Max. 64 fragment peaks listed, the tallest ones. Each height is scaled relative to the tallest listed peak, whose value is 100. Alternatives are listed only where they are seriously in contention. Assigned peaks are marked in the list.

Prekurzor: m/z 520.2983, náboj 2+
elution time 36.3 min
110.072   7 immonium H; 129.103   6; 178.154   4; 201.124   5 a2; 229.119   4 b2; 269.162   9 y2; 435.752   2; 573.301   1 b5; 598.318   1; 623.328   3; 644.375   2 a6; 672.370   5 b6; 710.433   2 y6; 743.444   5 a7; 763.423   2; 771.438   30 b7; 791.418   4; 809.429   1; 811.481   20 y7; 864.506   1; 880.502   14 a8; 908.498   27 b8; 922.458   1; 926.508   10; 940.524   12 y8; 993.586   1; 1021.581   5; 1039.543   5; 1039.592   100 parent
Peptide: VETSRVVHI, almost certain
PTMs: none
Monoisotopic mass: 1038.5822 Da
Precursor error: -0.1 ppm
Explained intensity: 84%
Bonds covered: 7 of 8
Precursor neutral mass: 1038.582 Da
Residues whose order the peaks leave open: S4-R5

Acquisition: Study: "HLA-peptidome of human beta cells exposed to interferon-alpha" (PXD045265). Organism(s): Homo sapiens. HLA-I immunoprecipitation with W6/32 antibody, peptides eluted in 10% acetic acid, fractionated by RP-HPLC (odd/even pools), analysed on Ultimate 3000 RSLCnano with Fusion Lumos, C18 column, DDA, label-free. Data were acquired on peptides that had not been treated with a protease.